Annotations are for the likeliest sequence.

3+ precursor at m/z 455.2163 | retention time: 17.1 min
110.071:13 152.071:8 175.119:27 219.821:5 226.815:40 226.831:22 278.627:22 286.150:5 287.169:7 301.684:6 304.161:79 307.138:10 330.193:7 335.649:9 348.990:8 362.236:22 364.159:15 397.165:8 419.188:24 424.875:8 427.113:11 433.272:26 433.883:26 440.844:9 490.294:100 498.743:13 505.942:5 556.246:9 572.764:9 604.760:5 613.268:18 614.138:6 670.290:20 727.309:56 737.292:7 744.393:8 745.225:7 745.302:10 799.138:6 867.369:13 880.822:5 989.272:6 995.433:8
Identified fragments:
| m/z | ion |
|---|---|
| 110.071 | immonium H |
| 175.119 | y1+ |
| 278.627 | y4++ |
| 286.150 | y2-H2O+ |
| 304.161 | y2+ |
| 307.138 | y5++ |
| 335.649 | y6++ |
| 362.236 | b1+ |
| 364.159 | y7++ |
| 419.188 | y3+ |
| 433.272 | b2+ |
| 433.883 | precursor-CH4SO+++ |
| 490.294 | b3+ |
| 556.246 | y4+ |
| 613.268 | y5+ |
| 670.290 | y6+ |
| 727.309 | y7+ |
| 744.393 | b7-CH4SO+ |
| 867.369 | y9-CH4SO+ |
Sequence: [+304.2071]-GAGM[+15.9949]GGGHDER (confidence 0.99)
Mods: a TMTpro tag on the N-terminus and oxidation on M4 | Elemental formula: C47[13C]7H87N17[15N]2O20S | Monoisotopic mass: 1362.6271 Da | Precursor mass error: -0.0 ppm | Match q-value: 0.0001 | Protein: ATP-dependent zinc metalloprotease FtsH 1 (ftsH1, Q6MLS7) | Residues: 272-282 | Species: Bdellovibrio bacteriovorus | Observed mass: 1362.627 Da

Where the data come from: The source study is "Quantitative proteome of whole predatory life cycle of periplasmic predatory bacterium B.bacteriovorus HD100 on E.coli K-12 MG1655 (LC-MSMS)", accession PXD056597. organism=Bdellovibrio bacteriovorus HD100. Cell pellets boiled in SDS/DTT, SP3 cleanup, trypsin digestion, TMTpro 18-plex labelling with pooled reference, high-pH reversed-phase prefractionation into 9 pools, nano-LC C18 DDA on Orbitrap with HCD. Experimental condition: strain: HD100 and K-12 MG1655; material: cell pellet; genotype: wild type; medium: Ca/HEPES buffer. enzyme=trypsin. The peptides were measured on Orbitrap Fusion Lumos.